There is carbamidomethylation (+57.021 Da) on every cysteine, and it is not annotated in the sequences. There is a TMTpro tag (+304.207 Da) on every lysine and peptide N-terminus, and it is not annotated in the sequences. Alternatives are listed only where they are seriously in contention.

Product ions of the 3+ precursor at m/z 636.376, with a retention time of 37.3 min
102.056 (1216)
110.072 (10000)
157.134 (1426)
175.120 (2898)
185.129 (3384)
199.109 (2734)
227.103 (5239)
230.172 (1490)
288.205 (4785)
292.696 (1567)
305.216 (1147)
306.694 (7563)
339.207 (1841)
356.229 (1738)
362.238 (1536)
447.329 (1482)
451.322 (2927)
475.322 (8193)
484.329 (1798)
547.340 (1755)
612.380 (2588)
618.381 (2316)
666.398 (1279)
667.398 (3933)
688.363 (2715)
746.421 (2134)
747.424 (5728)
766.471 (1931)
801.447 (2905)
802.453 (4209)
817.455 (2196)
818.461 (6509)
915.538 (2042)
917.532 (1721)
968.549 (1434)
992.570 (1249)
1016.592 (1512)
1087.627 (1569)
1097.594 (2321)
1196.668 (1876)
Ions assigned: 175.120: y1 | 484.329: y4 | 968.549: y8 | 1097.594: y9 | 362.238: b1 | 475.322: b2 | 612.380: b3 | 306.694: b3++ | 356.229: b4++ | 1196.668: b8 | 817.455: b12++ | 447.329: a2 | 102.056: Imm-E | 110.072: Imm-H | 305.216: cleaved tag
Peptide: GIHVVEEQNLPLVR
Posterior probability: 0.99
Other possibilities: none close
Modifications: only the fixed ones; Chemical formula: C79[13C]7H144N22[15N]2O24; Matched intensity: 41%; Measured neutral mass: 1906.106 Da; Residues the ladder does not order: E7-Q8, N9-L10, P11-L12
Probably mixed in: LEAEAVPEVSEK, charge 3, m/z 637.03; its peaks: 451.322: y1 | 547.340: b2 | 618.381: b3 | 667.398: y3 | 747.424: b4 | 766.471: y4 | 818.461: b5 | 917.532: b6

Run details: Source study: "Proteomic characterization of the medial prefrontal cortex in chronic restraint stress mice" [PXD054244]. The sample originates from Mus musculus. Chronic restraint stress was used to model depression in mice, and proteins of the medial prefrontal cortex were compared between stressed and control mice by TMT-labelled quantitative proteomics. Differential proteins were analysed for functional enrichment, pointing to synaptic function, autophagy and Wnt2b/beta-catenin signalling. Recorded for this sample: material: medial prefrontal cortex. Protein digestion was performed with trypsin. These spectra were measured on Orbitrap Fusion Lumos.